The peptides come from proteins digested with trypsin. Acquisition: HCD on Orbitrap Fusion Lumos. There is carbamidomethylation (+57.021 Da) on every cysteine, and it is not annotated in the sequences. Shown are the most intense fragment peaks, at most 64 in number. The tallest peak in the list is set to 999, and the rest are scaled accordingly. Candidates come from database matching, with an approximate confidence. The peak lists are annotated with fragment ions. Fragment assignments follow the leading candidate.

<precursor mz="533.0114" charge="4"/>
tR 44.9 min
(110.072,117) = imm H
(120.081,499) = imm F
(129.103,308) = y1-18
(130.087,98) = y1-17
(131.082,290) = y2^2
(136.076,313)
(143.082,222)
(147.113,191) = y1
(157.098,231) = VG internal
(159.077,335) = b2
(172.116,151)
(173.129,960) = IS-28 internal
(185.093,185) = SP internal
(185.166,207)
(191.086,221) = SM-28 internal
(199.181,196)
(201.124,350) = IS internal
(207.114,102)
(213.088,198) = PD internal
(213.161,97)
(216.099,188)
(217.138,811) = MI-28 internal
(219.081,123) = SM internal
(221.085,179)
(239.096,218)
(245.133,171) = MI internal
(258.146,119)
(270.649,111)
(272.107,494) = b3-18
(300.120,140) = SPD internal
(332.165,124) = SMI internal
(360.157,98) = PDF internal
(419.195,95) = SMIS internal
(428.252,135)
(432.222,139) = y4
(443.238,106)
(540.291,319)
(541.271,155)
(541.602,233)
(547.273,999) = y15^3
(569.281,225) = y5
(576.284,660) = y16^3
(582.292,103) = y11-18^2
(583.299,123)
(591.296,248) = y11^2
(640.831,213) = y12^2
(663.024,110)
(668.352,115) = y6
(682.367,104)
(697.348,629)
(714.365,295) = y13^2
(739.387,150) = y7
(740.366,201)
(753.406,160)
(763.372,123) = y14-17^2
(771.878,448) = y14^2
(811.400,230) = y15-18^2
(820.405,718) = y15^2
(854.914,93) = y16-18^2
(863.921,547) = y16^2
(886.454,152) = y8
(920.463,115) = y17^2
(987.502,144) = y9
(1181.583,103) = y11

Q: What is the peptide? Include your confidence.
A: ASMISPDFVGHTFAVHNGNK
ID confidence: 99%